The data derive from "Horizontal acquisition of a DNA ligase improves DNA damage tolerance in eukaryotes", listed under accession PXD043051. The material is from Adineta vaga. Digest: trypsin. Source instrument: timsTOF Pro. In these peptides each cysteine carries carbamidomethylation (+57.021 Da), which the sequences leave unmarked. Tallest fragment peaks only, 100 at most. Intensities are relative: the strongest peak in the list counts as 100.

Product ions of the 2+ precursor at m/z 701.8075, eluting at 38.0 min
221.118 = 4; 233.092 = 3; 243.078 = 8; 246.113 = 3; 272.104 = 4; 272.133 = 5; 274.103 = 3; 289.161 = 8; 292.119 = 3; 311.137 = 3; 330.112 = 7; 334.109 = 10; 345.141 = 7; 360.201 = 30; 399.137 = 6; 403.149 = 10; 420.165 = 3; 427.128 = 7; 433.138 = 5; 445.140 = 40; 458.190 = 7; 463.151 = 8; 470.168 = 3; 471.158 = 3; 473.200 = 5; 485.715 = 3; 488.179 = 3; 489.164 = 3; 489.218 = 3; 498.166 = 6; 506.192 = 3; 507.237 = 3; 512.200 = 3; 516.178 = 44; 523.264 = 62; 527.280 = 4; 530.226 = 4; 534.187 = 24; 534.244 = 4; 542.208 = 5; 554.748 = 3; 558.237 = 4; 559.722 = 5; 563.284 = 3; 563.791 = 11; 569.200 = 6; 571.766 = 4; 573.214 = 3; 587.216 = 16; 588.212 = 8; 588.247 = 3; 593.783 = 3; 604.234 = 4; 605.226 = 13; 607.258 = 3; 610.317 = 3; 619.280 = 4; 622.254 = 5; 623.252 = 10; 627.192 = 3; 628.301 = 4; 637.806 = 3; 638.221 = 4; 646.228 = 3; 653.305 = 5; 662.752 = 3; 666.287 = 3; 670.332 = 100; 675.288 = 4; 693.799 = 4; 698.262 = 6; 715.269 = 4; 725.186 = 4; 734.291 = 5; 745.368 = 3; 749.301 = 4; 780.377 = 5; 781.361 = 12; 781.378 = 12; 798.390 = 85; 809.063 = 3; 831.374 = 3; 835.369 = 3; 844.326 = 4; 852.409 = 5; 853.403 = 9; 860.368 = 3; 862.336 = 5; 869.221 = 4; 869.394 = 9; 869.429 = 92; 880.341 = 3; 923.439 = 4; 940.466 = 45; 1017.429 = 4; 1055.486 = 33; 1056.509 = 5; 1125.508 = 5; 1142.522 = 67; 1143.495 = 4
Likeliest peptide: EMSDAAQFYANR, very strong, 99%
Mods: none | Elemental formula: C59H87N17O21S | Monoisotopic mass: 1401.5983 Da | Mass error: +1.5 ppm | Explained intensity: 71% | Bond coverage: 9 of 11 | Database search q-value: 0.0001 | Measured neutral mass: 1401.600 Da | Order not shown by the fragments: E1-M2, N11-R12
Labelled peaks:
670.332	y5
869.429	y7
798.390	y6
1142.522	y10
523.264	y4
940.466	y8
516.178	b5-H2O
445.140	b4-H2O
1055.486	y9
360.201	y3
534.187	b5
587.216	b6-H2O
605.226	b6
781.361	y6-NH3
334.109	internal-MSD
289.161	y2
463.151	b4
243.078	b2-H2O
345.141	internal-SDAA
330.112	b3-H2O
852.409	y7-NH3
862.336	b8-H2O
1125.508	y10-NH3
272.133	y2-NH3
653.305	y5-NH3
571.766	y10^2
715.269	b7-H2O
923.439	y8-NH3
274.103	internal-SDA
506.192	a5
311.137	internal-FY